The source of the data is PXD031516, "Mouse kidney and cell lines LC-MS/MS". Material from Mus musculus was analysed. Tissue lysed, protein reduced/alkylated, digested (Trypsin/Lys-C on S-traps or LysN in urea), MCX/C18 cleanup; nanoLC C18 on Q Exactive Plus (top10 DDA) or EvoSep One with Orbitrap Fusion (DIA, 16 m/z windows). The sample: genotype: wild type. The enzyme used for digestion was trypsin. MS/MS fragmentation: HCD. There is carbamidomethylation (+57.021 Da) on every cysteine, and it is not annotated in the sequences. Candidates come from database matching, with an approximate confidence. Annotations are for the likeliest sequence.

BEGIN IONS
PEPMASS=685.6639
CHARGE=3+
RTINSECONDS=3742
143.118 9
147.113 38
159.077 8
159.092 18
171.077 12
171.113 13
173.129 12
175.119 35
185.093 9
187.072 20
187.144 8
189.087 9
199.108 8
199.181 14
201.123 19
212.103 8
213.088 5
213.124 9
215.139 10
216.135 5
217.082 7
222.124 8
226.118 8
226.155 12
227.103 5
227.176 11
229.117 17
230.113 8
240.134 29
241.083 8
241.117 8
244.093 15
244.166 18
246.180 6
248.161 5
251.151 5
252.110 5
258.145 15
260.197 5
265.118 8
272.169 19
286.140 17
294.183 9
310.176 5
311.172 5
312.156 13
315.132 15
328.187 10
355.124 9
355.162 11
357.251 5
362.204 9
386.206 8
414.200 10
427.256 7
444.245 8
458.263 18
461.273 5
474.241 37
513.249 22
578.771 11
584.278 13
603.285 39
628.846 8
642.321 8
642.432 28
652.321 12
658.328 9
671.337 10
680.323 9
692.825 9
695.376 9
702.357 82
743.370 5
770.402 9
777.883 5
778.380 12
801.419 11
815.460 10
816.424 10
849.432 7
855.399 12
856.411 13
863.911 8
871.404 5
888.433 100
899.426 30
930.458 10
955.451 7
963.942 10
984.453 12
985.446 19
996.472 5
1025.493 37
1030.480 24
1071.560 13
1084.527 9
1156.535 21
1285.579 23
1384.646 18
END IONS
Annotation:
* 175.119 = y1 +R
* 474.241 = y4 +GQN
* 603.285 = y5 +E
* 702.357 = y6 +V
* 888.433 = y7 +W
* 1025.493 = y8 +H
* 513.249 = y8^2
* 1156.535 = y9 +M
* 578.771 = y9^2
* 1285.579 = y10 +E
* 1384.646 = y11 +V
* 692.825 = y11^2
* 777.883 = y13^2 +AV
* 863.911 = y15^2 +GD
* 899.426 = y16^2 +A
* 963.942 = y17^2 +E
* 258.145 = b2 +KE
* 386.206 = b4 +AG
* 671.337 = b7 +DAV
* 770.402 = b8 +V
* 1030.480 = b10 +EM
* 584.278 = b11^2 +H
* 871.404 = y7-NH3
* 855.399 = y15-NH3^2
* 240.134 = b2-H2O
* 241.117 = b2-NH3
* 311.172 = b3-H2O
* 312.156 = b3-NH3
* 185.093 = b4-NH3^2
* 143.118 = internal AV-CO
* 159.077 = internal DA-CO
* 171.113 = internal AV
* 187.072 = internal DA
* 201.123 = internal VE-CO
* 229.117 = internal VE
* 244.093 = internal AGD
* 286.140 = internal DAV
* 310.176 = internal VVE-H2O
* 315.132 = internal EGQ
* 328.187 = internal VVE
* 414.200 = internal VEGQ
* 159.092 = imm(W)
Best candidate: KEAGDAVVEMHWVEGQNR
Estimated probability: 0.99
Elemental formula: C87H135N27O29S
Calculated monoisotopic mass: 2053.9640 Da
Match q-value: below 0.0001
Source protein: RNA N(6)-adenosine-methyltransferase METTL16 (Mettl16, Q9CQG2)
Order not shown by the fragments: A6-V7, G15-N17